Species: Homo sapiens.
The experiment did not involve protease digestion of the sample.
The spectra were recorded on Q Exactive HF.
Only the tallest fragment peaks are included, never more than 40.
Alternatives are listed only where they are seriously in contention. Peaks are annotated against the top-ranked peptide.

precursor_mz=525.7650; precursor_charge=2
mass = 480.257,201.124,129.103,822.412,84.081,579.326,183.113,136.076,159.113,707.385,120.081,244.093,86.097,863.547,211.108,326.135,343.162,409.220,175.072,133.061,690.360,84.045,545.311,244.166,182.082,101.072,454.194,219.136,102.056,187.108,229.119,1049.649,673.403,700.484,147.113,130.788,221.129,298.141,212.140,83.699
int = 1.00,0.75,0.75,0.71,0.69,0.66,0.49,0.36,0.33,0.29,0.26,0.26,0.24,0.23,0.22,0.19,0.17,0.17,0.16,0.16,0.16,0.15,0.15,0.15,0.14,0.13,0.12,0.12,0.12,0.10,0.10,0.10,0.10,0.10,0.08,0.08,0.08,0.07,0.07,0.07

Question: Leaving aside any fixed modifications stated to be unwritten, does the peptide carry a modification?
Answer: None.

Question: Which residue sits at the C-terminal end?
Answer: Tyrosine, Y.

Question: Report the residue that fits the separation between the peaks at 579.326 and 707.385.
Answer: A gap of 128.059 fits glutamine (Q), residue mass 128.059.

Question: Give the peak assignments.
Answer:
182.082: y_1 +Y
409.220: y_3 +RA
480.257: y_4 +A
579.326: y_5 +V
707.385: y_6 +Q
822.412: y_7 +D
229.119: b_2 +EV
690.360: y_6-NH3
211.108: b_2-H2O
326.135: b_3-H2O
454.194: b_4-H2O
102.056: a_1
201.124: a_2
244.093: internal DQ
343.162: internal VDQ
84.045: E-H2O immonium
101.072: Q immonium
136.076: Y immonium

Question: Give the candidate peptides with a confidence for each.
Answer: EVDQVARAY
Conf.: firm

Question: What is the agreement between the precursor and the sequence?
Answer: That is an error of +1.2 ppm, since the calculated m/z is 525.7644.

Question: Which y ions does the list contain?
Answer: y1, y3, y4, y5, y6 and y7.